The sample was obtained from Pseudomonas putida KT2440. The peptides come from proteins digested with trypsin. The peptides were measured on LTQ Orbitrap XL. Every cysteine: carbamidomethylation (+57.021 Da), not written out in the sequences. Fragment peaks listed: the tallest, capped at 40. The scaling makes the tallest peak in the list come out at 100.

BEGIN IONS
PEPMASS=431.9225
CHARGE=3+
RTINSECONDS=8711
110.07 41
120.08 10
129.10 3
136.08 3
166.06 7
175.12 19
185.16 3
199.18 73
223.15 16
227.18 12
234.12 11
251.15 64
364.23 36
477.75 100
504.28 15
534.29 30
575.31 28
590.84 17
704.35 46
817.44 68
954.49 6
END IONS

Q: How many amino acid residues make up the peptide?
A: Number of residues: 11.

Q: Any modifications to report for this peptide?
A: None to report.

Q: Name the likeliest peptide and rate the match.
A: {"LLLHLEASLER": 0.99}

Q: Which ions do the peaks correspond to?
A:
H immonium 110.07
y1 175.12
a2 199.18
internal LH-CO 223.15
b2 227.18
internal LH 251.15
internal LLH 364.23
y8++ 477.75
y4 504.28
y9++ 534.29
y5 575.31
y10++ 590.84
y6 704.35
y7 817.44
y8 954.49